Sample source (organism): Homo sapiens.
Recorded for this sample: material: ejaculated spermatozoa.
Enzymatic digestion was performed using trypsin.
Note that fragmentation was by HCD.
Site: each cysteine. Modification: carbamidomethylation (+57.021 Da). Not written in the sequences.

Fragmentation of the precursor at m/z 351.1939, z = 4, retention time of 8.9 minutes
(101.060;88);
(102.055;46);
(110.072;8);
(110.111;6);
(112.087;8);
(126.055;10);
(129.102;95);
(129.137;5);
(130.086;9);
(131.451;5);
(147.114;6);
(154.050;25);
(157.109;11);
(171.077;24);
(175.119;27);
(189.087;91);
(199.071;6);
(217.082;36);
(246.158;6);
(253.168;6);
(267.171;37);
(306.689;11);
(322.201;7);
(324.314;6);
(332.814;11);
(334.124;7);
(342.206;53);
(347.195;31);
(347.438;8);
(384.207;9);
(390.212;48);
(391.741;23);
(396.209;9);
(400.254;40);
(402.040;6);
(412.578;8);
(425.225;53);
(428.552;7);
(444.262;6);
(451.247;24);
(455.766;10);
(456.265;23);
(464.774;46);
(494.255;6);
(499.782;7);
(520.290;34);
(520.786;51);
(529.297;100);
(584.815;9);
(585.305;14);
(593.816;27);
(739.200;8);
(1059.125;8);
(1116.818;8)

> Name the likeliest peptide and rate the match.
KSEEEVAARRAR, 0.99

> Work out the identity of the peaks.
immonium E (102.055), immonium R-NH3 (112.087), y1-H2O (157.109), y1 (175.119), int SE-CO (189.087), int SE-H2O (199.071), int SE (217.082), y2 (246.158), y7(3+) (267.171), y5-NH3(2+) (306.689), y6-NH3(2+) (342.206), y7-NH3(2+) (391.741), y7(2+) (400.254), y11(3+) (425.225), y8-H2O(2+) (455.766), y8-NH3(2+) (456.265), y8(2+) (464.774), y9-H2O(2+) (520.290), y9-NH3(2+) (520.786), y9(2+) (529.297), y10-H2O(2+) (584.815), y10-NH3(2+) (585.305), y10(2+) (593.816)